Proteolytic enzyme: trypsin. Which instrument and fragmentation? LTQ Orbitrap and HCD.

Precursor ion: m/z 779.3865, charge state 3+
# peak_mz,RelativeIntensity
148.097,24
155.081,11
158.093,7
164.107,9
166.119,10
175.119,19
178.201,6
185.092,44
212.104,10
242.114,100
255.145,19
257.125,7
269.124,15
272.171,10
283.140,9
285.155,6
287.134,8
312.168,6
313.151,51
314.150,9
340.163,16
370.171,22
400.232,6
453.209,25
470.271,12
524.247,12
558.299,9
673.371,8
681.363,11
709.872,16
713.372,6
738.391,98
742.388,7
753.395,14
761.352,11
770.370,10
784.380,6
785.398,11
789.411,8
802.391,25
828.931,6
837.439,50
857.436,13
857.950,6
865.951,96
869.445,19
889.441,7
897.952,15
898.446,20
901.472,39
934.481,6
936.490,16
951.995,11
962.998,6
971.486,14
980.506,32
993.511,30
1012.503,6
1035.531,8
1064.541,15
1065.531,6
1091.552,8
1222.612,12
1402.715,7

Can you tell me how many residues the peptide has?
25 amino acid residues.

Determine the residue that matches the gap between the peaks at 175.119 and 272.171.
A residue mass of 97.053, that of proline (P), matches the observed gap of 97.052.

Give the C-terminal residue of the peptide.
R = arginine.

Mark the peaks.
175.119 → y(1)
272.171 → y(2)
400.232 → y(3)
558.299 → y(5)
802.391 → y(7)
713.372 → y(13)(2+)
785.398 → y(15)(2+)
869.445 → y(17)(2+)
897.952 → y(18)(2+)
1012.503 → y(21)(2+)
185.092 → b(2)
242.114 → b(3)
313.151 → b(4)
370.171 → b(5)
158.093 → y(1)-NH3
255.145 → y(2)-NH3
738.391 → y(7)-CH4SO
784.380 → y(7)-H2O
753.395 → y(15)-CH4SO(2+)
837.439 → y(17)-CH4SO(2+)
865.951 → y(18)-CH4SO(2+)
889.441 → y(18)-NH3(2+)
980.506 → y(21)-CH4SO(2+)
453.209 → b(6)-H2O
524.247 → b(7)-H2O
1402.715 → b(17)-NH3
285.155 → a(4)
212.104 → internal GPG
257.125 → internal AGAG
269.124 → internal ASQ-H2O
287.134 → internal ASQ
470.271 → internal VVRD
898.446 → y(18)(2+) isotope

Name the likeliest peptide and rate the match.
(ac)-AAGAGTAGPASGPGVVRDPM(ox)ASQPR
Reliability: 99%

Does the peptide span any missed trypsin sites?
Missed cleavage count: 1; located after R17.

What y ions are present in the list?
y1, y2, y3, y5, y7, y13, y15, y17, y18 and y21.

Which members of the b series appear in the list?
b2, b3, b4 and b5.